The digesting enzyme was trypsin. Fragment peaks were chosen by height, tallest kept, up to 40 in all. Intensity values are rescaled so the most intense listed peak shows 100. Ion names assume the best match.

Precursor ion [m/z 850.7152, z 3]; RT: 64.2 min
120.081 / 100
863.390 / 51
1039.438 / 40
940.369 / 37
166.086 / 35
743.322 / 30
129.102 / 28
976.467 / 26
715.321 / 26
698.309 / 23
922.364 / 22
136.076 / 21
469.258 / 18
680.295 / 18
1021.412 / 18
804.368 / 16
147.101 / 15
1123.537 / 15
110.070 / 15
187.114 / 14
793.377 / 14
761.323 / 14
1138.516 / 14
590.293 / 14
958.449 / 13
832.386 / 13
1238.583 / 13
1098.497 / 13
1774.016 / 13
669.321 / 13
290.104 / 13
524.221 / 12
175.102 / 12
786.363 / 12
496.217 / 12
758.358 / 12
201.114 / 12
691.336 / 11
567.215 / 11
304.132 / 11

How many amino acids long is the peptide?
24 residues in total.

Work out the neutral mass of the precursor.
Take the m/z, subtract 1.00728, multiply what remains by 3, and you get 2549.124 Da.

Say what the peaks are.
110.07 H immonium
120.08 F immonium
129.10 a2
136.08 Y immonium
166.09 y1
304.13 b3
524.22 b5
590.29 y5
691.34 y6
863.39 y8
922.36 b9-H2O
940.37 b9
958.45 y9-H2O
976.47 y9
1021.41 b10-H2O
1039.44 b10
1123.54 y10
1138.52 b11
1238.58 y11

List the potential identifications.
#1 GVM(ox)GYTEDAVVSSDFLGDTHSSIF (confidence 0.99)

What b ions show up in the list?
b3, b5, b9, b10 and b11.